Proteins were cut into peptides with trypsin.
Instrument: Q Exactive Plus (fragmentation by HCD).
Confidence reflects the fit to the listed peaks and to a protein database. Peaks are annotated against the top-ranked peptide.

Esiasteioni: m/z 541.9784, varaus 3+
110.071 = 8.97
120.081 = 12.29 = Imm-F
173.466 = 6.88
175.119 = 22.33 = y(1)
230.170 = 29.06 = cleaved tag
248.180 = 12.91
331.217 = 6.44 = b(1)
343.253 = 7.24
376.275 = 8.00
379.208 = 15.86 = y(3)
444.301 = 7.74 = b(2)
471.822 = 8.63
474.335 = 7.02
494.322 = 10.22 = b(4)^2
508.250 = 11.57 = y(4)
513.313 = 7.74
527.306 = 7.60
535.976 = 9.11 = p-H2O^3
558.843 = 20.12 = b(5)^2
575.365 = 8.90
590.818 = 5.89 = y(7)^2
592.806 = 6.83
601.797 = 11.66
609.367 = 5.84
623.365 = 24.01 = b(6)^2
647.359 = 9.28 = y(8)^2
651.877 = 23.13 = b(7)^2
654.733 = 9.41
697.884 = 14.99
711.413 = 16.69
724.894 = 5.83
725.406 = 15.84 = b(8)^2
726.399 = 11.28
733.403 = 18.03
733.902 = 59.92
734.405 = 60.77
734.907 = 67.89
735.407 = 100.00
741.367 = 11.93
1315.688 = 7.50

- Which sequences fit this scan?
  [TMT6plex]-TIWK[TMT6plex]EEGFR
Match probability: 99%

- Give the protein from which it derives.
  Mitochondrial aspartate-glutamate transporter AGC1 (CTHT_0052990, G0SDU1, Chaetomium thermophilum), residues 588 to 596.

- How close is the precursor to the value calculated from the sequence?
  The calculated value is m/z 541.9802, and the resulting error is -3.2 ppm.

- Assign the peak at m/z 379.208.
  That peak, m/z 379.208, is y(3): the last 3 residues (GFR), charge 1+.